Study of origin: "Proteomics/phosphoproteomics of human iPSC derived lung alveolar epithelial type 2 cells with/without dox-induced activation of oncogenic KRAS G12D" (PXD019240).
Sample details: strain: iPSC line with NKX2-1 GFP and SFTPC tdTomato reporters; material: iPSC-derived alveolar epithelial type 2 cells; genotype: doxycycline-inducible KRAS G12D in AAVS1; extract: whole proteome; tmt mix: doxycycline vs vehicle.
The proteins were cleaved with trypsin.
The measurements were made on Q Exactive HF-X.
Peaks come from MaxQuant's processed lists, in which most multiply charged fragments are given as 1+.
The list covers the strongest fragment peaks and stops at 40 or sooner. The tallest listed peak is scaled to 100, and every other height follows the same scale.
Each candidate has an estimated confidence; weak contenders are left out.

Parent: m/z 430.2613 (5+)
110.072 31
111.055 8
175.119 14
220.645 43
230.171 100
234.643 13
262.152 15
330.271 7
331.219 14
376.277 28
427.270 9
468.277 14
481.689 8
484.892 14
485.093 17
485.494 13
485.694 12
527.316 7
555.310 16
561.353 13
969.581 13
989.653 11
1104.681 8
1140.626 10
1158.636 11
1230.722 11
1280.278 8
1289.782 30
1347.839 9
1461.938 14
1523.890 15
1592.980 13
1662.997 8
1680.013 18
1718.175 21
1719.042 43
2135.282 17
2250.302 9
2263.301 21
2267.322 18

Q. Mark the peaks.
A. 110.07 is immonium H, 230.17 is cleaved tag, 234.64 is b2++, 331.22 is b1, 376.28 is y1, 468.28 is b2, 527.32 is a3, 555.31 is b3, 561.35 is y3, 989.65 is y5, 1104.68 is y6, 1140.63 is b6-H2O, 1158.64 is b6, 1461.94 is y7, 1592.98 is y8, 1663.00 is y9-NH3, 1680.01 is y9

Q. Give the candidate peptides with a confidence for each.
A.
#1 (tmt)-THSMK(tmt)DK(tmt)AGQK(tmt), 99%